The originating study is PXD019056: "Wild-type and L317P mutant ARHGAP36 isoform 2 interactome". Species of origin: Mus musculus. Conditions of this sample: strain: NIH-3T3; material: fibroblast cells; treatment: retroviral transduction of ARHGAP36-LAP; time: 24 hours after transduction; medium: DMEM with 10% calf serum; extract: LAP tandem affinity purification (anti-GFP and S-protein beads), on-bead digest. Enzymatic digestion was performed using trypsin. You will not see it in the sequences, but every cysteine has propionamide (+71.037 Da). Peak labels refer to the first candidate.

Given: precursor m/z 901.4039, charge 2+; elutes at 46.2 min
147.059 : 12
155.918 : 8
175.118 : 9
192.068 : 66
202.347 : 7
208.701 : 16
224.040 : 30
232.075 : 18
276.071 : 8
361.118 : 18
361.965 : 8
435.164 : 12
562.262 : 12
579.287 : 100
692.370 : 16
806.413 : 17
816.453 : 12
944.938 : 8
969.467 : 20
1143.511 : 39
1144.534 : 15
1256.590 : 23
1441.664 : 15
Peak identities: 147.059 = a1, 175.118 = y1, 232.075 = b2, 361.118 = b3, 562.262 = y5-NH3, 579.287 = y5, 692.370 = y6, 806.413 = y7, 969.467 = y8, 1143.511 = y9, 1256.590 = y10, 1441.664 = y12
ID: CGEGQLCYNLPGSYR (confident)
PTMs: only the fixed ones
Precursor error: +0.5 ppm
Bond coverage: 9 of 14
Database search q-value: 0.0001